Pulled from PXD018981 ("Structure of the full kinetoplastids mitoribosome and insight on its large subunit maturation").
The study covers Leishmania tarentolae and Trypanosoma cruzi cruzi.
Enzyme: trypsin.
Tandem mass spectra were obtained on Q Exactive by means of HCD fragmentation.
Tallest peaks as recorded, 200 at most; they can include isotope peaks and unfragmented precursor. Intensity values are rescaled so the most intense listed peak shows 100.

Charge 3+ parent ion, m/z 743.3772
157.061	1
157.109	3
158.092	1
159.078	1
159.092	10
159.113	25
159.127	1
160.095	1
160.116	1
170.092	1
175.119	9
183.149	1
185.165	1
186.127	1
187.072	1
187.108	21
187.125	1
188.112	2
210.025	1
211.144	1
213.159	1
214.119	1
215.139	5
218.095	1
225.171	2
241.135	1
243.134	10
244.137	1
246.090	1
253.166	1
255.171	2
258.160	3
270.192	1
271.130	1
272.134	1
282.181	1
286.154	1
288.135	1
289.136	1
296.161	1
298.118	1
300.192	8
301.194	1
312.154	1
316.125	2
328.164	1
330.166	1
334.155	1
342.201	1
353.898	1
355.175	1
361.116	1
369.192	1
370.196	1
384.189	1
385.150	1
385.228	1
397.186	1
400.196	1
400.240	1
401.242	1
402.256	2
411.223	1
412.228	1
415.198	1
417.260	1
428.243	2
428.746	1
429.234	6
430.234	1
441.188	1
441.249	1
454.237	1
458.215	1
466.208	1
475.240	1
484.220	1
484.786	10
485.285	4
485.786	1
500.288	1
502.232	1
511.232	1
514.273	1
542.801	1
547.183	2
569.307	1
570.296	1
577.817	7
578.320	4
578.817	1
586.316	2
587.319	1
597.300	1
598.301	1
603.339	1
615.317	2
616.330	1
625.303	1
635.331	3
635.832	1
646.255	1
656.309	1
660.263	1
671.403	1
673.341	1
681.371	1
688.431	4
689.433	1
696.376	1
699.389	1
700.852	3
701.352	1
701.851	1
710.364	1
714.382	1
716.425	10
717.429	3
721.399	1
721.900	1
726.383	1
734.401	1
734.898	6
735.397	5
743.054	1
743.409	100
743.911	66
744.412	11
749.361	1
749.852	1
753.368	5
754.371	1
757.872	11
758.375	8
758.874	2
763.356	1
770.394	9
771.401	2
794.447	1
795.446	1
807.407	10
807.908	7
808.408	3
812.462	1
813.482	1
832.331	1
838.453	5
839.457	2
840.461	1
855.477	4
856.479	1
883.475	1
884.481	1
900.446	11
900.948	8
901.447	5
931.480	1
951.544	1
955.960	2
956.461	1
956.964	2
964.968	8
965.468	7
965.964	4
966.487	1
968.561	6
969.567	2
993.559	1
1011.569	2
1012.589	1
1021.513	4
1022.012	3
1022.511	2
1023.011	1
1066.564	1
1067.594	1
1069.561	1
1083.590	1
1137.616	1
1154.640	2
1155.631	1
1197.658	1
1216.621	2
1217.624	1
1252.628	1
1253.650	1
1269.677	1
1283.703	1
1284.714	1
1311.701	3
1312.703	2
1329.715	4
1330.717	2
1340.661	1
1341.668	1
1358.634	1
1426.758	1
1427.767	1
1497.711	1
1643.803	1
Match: SVIEWVNMDADIPVQEARR 99%
Chemical formula: C96H154N28O31S
Theoretical neutral mass: 2227.1056 Da
Cleavages seen: 13 of 18
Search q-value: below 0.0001
Protein's organism: Leishmania tarentolae
Precursor neutral mass: 2227.110 Da
Residues the ladder does not order: S1-V2, P13-E16, A17-R18
Matched peaks: [(175.119, "y1"), (402.256, "y3"), (855.477, "y7"), (428.243, "y7++"), (968.561, "y8"), (484.786, "y8++"), (1083.590, "y9"), (577.817, "y10++"), (635.331, "y11++"), (700.852, "y12++"), (757.872, "y13++"), (807.407, "y14++"), (900.446, "y15++"), (964.968, "y16++"), (1021.513, "y17++"), (187.108, "b2"), (300.192, "b3"), (429.234, "b4"), (615.317, "b5"), (714.382, "b6"), (157.109, "y1-H2O"), (158.092, "y1-NH3"), (385.228, "y3-NH3"), (514.273, "y4-NH3"), (838.453, "y7-NH3"), (951.544, "y8-NH3"), (1066.564, "y9-NH3"), (569.307, "y10-NH3++"), (1252.628, "y11-NH3"), (1497.711, "y13-NH3"), (749.361, "y13-NH3++"), (955.960, "y16-H2O++"), (282.181, "b3-H2O"), (411.223, "b4-H2O"), (597.300, "b5-H2O"), (696.376, "b6-H2O"), (159.113, "a2"), (401.242, "a4"), (587.319, "a5"), (159.078, "internal-DA-CO"), (183.149, "internal-IP-CO"), (185.165, "internal-VI-CO"), (187.072, "internal-DA"), (211.144, "internal-IP"), (213.159, "internal-VI"), (214.119, "internal-VN"), (215.139, "internal-IE-CO"), (218.095, "internal-NM-CO"), (243.134, "internal-IE"), (246.090, "internal-NM"), (258.160, "internal-WV-CO"), (286.154, "internal-WV"), (342.201, "internal-VIE"), (361.116, "internal-NMD"), (397.186, "internal-EWV-H2O"), (400.196, "internal-WVN"), (415.198, "internal-EWV"), (681.371, "internal-PVQEAR"), (159.092, "W immonium"), (160.095, "W immonium M+1"), (160.116, "a2 M+1"), (188.112, "b2 M+1"), (244.137, "internal-IE M+1"), (301.194, "b3 M+1"), (412.228, "b4-H2O M+1"), (428.746, "y7++ M+1"), (430.234, "b4 M+1"), (485.285, "y8++ M+1"), (485.786, "y8++ M+2"), (578.320, "y10++ M+1"), (578.817, "y10++ M+2"), (598.301, "b5-H2O M+1"), (635.832, "y11++ M+1"), (701.352, "y12++ M+1"), (701.851, "y12++ M+2"), (758.375, "y13++ M+1"), (758.874, "y13++ M+2"), (807.908, "y14++ M+1"), (808.408, "y14++ M+2"), (839.457, "y7-NH3 M+1"), (840.461, "y7-NH3 M+2"), (856.479, "y7 M+1"), (900.948, "y15++ M+1"), (901.447, "y15++ M+2"), (956.461, "y16-H2O++ M+1"), (956.964, "y16-H2O++ M+2"), (965.468, "y16++ M+1"), (965.964, "y16++ M+2"), (969.567, "y8 M+1"), (1022.012, "y17++ M+1"), (1022.511, "y17++ M+2"), (1023.011, "y17++ M+3")]
Likely interfering peptide: RIFWIPPTWNR (2+, m/z 743.41): b2 270.192, b3 417.260, y3 475.240, b4 603.339, y5 673.341, b5 716.425, y6 770.394, b6 813.482, y7 883.475, y8 1069.561, b9 1197.658, y9 1216.621, b10 1311.701, y10 1329.715